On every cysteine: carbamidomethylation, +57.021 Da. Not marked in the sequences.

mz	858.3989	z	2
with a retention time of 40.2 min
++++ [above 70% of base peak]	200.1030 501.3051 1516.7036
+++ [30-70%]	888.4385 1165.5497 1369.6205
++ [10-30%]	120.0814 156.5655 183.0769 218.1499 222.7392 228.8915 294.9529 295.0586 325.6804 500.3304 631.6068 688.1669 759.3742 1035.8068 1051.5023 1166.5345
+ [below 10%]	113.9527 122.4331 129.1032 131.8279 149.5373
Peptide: AQFGFNYEEEPSVAK
Confidence: 99%
Other contenders: none
PTMs: none
Calculated mass: 1714.7839 Da
Share of listed intensity explained: 69%
Precursor neutral mass: 1714.783 Da
Residues whose order the peaks leave open: A1-Q2, G4-F5, P11-V13, A14-K15
Interpreted peaks:
* 218.1499 = y2+
* 501.3051 = y5+
* 759.3742 = y7+
* 888.4385 = y8+
* 1051.5023 = y9+
* 1165.5497 = y10+
* 1369.6205 = y12+
* 1516.7036 = y13+
* 200.1030 = b2+
* 129.1032 = y1-H2O+
* 183.0769 = b2-NH3+
* 120.0814 = imm F

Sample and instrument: Species: Homo sapiens. For these spectra the fragmentation method was HCD.